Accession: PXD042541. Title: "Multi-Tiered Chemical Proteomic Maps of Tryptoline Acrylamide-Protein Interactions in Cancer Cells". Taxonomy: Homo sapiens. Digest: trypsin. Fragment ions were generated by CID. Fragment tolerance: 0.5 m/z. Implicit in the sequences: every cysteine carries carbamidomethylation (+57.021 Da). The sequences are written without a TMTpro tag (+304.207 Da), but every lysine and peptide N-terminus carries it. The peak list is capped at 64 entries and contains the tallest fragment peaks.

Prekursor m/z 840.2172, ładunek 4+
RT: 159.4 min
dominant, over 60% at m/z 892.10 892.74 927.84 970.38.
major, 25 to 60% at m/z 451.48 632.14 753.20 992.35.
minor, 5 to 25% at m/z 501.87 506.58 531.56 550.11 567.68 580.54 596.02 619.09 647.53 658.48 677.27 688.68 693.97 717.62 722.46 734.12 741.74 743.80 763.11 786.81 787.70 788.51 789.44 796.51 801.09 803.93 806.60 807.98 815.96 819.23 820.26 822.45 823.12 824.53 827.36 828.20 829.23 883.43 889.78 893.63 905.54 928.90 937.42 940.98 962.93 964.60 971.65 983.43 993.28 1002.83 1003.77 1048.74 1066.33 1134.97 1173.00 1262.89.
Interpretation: LLWGDIMELEAPLEESESQKK, 0.99
Mass error: +1.1 ppm
Matched intensity: 44%
Backbone bonds with an ion: 12 of 20
Protein match: ATP-dependent RNA helicase DDX50 (DDX50, Q9BQ39)
Organism: Homo sapiens
Precursor neutral mass: 3356.840 Da
Assignments: y1 = 451.48, y3++ = 506.58, b2 = 531.56, y4++ = 550.11, y11+++ = 619.09, b8++ = 632.14, b3 = 717.62, b10++ = 753.20, b11++ = 788.51, b12-H2O++ = 828.20, b5 = 889.78, y10++ = 892.10, y11++ = 927.84, y12-H2O++ = 983.43, y12++ = 992.35, b6 = 1002.83, y13++ = 1048.74, b16++ = 1066.33, b8 = 1262.89